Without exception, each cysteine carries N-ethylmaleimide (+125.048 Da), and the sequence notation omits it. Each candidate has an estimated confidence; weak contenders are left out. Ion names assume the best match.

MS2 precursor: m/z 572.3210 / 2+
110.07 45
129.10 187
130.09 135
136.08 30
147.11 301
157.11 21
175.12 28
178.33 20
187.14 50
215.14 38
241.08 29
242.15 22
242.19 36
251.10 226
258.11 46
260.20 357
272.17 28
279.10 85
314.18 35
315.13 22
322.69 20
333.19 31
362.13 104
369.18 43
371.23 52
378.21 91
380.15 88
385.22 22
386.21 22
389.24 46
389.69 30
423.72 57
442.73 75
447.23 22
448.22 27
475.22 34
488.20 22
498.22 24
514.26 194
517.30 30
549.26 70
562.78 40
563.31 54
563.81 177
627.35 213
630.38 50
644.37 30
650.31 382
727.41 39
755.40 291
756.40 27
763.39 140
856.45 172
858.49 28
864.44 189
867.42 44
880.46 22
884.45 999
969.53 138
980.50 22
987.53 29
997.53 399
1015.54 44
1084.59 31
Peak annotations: 129.10 y1-H2O | 130.09 y1-NH3 | 147.11 y1 | 242.15 int LQ | 242.19 y2-H2O | 258.11 int QE | 260.20 y2 | 314.18 b5++ | 371.23 y3-H2O | 378.21 b6++ | 385.22 b3 | 389.24 y3 | 442.73 b7++ | 514.26 b4 | 517.30 y4 | 563.31 p-H2O++ | 563.81 p-NH3++ | 627.35 b5 | 630.38 y5 | 727.41 a6 | 755.40 b6 | 856.45 a7 | 858.49 y7 | 867.42 b7-NH3 | 884.45 b7 | 969.53 y8-H2O | 980.50 b8-NH3 | 987.53 y8 | 997.53 b8
Suggested sequence: REVELQELK, probability 99%
Mods: none
Chemical formula: C49H86N14O17
Monoisotopic mass: 1142.6295 Da
Matched intensity: 67%
Bonds covered: 8 of 8
Stretches of unproven order: none
Probably mixed in: DYTITTDASR/2 at m/z 571.77, with 175.12 y1 | 279.10 b2 | 333.19 y3 | 380.15 b3 | 448.22 y4 | 549.26 y5 | 650.31 y6 | 763.39 y7 | 864.44 y8

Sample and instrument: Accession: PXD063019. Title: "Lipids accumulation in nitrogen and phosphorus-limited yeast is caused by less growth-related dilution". Species in the dataset: Yarrowia lipolytica and Rhodotorula toruloides. Recorded for this sample: strain: IFO0880; material: cells; method: label-free data-dependent acquisition, Orbitrap Fusion Lumos. The sample was digested using trypsin. Ion dissociation was performed by HCD.